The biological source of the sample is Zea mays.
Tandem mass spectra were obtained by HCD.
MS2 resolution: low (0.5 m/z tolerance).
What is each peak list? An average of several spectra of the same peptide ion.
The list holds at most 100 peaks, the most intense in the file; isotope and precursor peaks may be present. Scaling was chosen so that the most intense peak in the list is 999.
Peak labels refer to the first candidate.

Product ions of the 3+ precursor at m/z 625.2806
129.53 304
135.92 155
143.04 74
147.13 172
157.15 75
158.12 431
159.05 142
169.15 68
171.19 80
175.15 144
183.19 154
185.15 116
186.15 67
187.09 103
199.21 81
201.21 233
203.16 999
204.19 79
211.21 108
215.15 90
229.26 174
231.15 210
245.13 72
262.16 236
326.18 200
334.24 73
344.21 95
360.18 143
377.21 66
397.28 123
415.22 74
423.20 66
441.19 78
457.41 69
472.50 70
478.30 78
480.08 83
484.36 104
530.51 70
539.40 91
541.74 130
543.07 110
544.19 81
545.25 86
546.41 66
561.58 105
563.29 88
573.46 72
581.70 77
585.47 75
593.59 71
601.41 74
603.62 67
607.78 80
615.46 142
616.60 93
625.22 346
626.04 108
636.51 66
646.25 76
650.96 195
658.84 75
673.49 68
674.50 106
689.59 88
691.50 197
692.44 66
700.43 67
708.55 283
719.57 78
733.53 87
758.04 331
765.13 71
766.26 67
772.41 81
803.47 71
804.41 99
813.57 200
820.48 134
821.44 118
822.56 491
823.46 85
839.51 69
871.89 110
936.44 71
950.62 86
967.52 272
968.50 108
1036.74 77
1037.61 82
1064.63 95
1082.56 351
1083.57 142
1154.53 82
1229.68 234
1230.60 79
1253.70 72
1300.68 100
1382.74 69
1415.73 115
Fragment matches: 147.13 y1 | 262.16 y2 | 377.21 y3 | 478.30 y4 | 691.50 y6 | 820.48 y7 | 967.52 y8 | 484.36 y8 2+ | 1082.56 y9 | 541.74 y9 2+ | 1229.68 y10 | 615.46 y10 2+ | 1300.68 y11 | 650.96 y11 2+ | 1415.73 y12 | 708.55 y12 2+ | 758.04 y13 2+ | 822.56 y14 2+ | 871.89 y15 2+ | 231.15 b2 | 360.18 b3 | 245.13 y2-NH3 | 803.47 y7-NH3 | 813.57 y14-H2O 2+ | 441.19 b4-H2O | 203.16 a2 | 692.44 y6 iso1 | 968.50 y8 iso1 | 1083.57 y9 iso1 | 1230.60 y10 iso1
Candidates: {"MVEVDAFDFEGRTDDK": "99%"}
Formula: C80H120N20O30S
Theoretical neutral mass: 1872.8200 Da
Cleavages seen: 14 of 15
Order not shown by the fragments: G11-R12